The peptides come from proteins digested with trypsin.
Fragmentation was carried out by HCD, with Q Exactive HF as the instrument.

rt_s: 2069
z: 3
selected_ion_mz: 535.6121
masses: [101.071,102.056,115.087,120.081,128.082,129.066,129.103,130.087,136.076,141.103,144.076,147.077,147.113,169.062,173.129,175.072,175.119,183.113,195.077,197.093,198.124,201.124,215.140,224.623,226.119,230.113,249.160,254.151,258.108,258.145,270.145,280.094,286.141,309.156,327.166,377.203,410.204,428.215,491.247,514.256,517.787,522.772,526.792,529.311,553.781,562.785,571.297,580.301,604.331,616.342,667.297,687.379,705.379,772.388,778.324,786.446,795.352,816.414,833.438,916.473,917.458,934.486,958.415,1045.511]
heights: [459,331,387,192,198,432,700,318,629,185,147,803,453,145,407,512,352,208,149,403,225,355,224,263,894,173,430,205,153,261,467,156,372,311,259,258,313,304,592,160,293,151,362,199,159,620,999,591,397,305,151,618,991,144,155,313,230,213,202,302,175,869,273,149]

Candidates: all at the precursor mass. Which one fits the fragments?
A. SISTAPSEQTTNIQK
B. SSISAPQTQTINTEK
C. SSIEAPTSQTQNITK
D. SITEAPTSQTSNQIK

Choice B, SSISAPQTQTINTEK. Matched b and y ions stand at 2 for A, 10 for B, 2 for C and 2 for D.

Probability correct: 0.90
Matched peaks: {"147.11": "y1", "377.20": "y3", "491.25": "y4", "604.33": "y5", "705.38": "y6", "833.44": "y7", "934.49": "y8", "580.30": "y10²⁺", "175.07": "b2", "772.39": "b8", "129.10": "y1-H2O", "130.09": "y1-NH3", "258.15": "y2-H2O", "816.41": "y7-NH3", "916.47": "y8-H2O", "917.46": "y8-NH3", "1045.51": "y9-NH3", "522.77": "y9-H2O²⁺", "571.30": "y10-H2O²⁺", "270.15": "b3-H2O", "428.22": "b5-H2O", "147.08": "a2", "173.13": "int SI-CO", "183.11": "int SI-H2O", "198.12": "int PQ-CO", "201.12": "int SI", "215.14": "int TI", "226.12": "int PQ", "230.11": "int QT", "309.16": "int PQT-H2O", "327.17": "int PQT", "101.07": "Q immonium", "102.06": "E immonium"}